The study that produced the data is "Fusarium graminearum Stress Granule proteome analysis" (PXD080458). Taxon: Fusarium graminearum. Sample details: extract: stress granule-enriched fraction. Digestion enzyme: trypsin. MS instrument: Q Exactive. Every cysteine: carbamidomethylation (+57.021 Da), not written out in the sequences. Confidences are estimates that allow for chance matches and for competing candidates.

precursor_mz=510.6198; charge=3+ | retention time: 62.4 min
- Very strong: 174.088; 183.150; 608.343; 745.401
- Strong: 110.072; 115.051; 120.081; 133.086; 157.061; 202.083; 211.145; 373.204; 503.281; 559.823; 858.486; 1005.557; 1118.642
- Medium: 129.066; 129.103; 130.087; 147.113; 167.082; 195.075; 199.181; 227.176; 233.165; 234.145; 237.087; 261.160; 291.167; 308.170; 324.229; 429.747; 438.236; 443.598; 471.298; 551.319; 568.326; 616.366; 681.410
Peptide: NSPILFLHGLFGSK
How sure: 99%
Mods: none; Elemental formula: C73H112N18O18; Calculated mass: 1528.8402 Da; Precursor error: -1.7 ppm; Matched intensity: 82%; Bond coverage: 12 of 13; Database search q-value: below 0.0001; Precursor neutral mass: 1528.838 Da
Fragment ions: imm H (110.072), imm F (120.081), y1-H2O+ (129.103), y1-NH3+ (130.087), y1+ (147.113), a2+ (174.088), internal PI-CO (183.150), internal IL-CO (199.181), b2+ (202.083), internal PI (211.145), internal IL (227.176), internal LF-CO (233.165), y2+ (234.145), internal LF (261.160), y3+ (291.167), internal LHG (308.170), internal PIL (324.229), y7++ (373.204), y8++ (429.747), y4+ (438.236), y12+++ (443.598), internal PILF (471.298), y9++ (503.281), y5+ (551.319), y10++ (559.823), y6+ (608.343), y11++ (616.366), y7+ (745.401), y8+ (858.486), y9+ (1005.557), y10+ (1118.642)